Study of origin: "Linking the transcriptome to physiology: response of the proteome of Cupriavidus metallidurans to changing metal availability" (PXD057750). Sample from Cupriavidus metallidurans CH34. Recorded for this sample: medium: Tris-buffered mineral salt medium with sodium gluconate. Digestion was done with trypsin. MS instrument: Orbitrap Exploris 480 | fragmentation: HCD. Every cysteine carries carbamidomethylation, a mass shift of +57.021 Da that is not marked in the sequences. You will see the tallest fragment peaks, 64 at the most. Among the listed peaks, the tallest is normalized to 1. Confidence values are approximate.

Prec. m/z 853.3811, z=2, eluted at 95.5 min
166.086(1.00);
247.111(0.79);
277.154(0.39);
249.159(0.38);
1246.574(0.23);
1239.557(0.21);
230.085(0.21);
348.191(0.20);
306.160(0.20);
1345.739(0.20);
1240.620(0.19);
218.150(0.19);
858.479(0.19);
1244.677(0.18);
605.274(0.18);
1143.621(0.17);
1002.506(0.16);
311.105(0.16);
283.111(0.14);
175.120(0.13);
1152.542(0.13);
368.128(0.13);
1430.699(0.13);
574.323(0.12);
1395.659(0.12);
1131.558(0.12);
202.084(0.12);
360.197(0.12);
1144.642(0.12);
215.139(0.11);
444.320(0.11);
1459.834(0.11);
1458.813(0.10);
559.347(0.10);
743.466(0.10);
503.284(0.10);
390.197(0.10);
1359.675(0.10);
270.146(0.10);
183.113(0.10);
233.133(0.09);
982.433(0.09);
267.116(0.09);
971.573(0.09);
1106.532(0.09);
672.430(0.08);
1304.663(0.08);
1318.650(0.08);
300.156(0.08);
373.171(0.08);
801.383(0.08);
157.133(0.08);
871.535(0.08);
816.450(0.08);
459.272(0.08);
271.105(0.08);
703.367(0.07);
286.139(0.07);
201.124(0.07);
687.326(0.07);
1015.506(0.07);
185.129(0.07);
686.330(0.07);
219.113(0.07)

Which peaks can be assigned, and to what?
y11 at 1239.557 | y2 at 306.160 | y5 at 605.274 | b2 at 311.105 | a2 at 283.111 | y1 at 175.120 | y10 at 1152.542 | b3 at 368.128 | y13 at 1395.659 | y8 at 982.433

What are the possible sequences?
M[Oxidation]YGVSGLFTEPSDMR, 99%
Probably mixed in: VM[Oxidation]ITTGSQQALDLIAK (2+), giving y2 at 218.150 | b2 at 247.111 | b3 at 360.197 | y4 at 444.320 | y5 at 559.347 | y6 at 672.430 | y7 at 743.466 | y13 at 1345.739 | y14 at 1458.813